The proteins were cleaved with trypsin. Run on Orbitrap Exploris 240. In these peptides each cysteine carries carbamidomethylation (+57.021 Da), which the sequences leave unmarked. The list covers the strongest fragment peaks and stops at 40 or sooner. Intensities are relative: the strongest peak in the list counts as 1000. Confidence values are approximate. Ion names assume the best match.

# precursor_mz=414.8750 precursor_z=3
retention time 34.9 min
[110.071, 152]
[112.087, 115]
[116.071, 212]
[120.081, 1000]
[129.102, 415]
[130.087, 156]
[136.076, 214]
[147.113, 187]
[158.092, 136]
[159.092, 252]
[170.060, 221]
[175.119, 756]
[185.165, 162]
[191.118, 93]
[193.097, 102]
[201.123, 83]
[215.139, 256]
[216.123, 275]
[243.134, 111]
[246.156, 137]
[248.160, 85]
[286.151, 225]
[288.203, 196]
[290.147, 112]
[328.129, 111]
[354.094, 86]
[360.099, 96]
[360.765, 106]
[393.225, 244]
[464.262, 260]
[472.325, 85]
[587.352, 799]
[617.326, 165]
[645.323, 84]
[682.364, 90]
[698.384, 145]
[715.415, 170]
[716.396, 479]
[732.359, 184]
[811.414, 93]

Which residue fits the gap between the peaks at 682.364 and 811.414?
The difference is 129.050, which corresponds to glutamate (E), residue mass 129.043.

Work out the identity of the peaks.
immonium R-17 at 112.09, immonium F at 120.08, y(1)-17 at 158.09, y(1) at 175.12, y(2) at 246.16, y(3) at 393.23, y(4) at 464.26, y(6) at 682.36, y(7) at 811.41

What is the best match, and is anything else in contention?
* STDKEAFAFAR (99%)